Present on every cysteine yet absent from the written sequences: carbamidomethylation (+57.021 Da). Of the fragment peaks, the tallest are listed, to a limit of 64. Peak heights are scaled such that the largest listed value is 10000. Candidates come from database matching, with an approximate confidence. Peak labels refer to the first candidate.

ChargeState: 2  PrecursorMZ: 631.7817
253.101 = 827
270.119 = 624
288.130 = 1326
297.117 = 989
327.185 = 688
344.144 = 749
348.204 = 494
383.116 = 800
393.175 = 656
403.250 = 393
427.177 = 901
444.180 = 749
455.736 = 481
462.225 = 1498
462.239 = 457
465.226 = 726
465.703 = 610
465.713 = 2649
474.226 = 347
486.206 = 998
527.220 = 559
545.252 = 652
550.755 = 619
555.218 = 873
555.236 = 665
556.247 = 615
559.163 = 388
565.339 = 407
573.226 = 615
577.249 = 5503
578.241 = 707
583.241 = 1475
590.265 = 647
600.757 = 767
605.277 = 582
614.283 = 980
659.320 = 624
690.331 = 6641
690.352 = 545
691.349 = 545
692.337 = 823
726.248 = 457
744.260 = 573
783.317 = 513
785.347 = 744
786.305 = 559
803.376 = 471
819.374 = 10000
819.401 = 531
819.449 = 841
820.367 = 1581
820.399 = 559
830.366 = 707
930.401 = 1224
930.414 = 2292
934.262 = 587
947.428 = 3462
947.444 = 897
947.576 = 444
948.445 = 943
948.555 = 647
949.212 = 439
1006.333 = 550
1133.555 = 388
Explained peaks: y(4) = 462.225 | y(5) +D = 577.249 | y(6) +L = 690.331 | y(7) +E = 819.374 | y(8) +Q = 947.428 | y(8)++ = 474.226 | b(3) +EWQ = 444.180 | b(4) +E = 573.226 | y(8)-NH3 = 930.401 | y(8)-NH3++ = 465.703 | b(4)-H2O = 555.218 | b(6)-H2O = 783.317 | a(2) = 288.130 | internal LDD = 344.144
Putative peptide: EWQELDDAEK
How sure: 99%
Lower-ranked matches: none
Modifications: none | Monoisotopic mass: 1261.5463 Da | Mass error: +2.0 ppm | Precursor neutral mass: 1261.549 Da

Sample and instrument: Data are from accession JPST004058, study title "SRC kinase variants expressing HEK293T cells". organism=Homo sapiens. The sample: strain: HEK293T; material: cell lysate; extract: TiO2 phosphopeptide enrichment. Proteins were digested with trypsin.